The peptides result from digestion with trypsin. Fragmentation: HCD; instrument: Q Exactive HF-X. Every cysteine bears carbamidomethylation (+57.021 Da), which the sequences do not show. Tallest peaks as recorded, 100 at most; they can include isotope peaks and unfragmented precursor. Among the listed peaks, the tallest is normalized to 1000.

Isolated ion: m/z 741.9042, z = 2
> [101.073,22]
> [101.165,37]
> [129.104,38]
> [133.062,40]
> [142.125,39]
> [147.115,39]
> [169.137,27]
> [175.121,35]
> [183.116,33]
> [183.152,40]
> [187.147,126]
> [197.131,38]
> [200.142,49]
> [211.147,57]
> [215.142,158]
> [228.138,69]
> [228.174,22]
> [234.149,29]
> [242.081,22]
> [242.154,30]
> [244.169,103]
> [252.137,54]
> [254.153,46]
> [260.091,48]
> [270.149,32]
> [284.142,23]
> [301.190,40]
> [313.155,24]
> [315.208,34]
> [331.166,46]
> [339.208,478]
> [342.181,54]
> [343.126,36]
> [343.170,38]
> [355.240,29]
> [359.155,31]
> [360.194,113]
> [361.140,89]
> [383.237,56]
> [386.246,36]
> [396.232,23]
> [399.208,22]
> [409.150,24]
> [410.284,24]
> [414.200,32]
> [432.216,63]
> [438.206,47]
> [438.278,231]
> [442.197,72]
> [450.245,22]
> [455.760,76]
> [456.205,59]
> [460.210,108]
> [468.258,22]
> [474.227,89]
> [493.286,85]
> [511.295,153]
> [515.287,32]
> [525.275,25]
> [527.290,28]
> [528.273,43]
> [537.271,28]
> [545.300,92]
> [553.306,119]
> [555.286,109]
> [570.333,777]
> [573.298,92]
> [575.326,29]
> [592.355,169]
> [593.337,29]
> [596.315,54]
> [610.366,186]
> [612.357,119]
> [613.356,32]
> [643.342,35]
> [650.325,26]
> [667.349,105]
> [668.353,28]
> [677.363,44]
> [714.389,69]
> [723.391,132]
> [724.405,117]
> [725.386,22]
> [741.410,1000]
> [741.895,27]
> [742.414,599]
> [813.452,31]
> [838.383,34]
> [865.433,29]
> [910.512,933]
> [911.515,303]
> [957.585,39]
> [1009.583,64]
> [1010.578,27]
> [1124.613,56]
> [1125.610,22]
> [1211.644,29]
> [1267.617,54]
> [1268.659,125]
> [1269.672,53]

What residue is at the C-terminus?
It is lysine (K).

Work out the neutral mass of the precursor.
M = (m/z − 1.00728) × 2 = 1481.794 Da.

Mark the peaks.
101.073 → imm Q
129.104 → y_1-H2O
147.115 → y_1
187.147 → a_2
197.131 → b_2-H2O
215.142 → b_2
242.081 → internal GSD-H2O
244.169 → y_2
254.153 → b_3-H2O
260.091 → internal GSD
315.208 → y_3
361.140 → internal TGSD
386.246 → y_4
396.232 → internal PVAQ
455.760 → y_9²⁺
474.227 → b_5
515.287 → y_5
525.275 → internal PVAQE
545.300 → a_6
555.286 → b_6-H2O
573.298 → b_6
596.315 → internal PVAQEA
714.389 → y_7
813.452 → y_8
910.512 → y_9
911.515 → y_9 iso1
1009.583 → y_10
1010.578 → y_10 iso1
1124.613 → y_11
1125.610 → y_11 iso1
1211.644 → y_12
1268.659 → y_13
1269.672 → y_13 iso1

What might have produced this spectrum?
1. LTGSDVPVAQEAAPK: 99%

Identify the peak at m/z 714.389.
m/z 714.389 corresponds to y_7, i.e. the last 7 residues (AQEAAPK), charge 1+.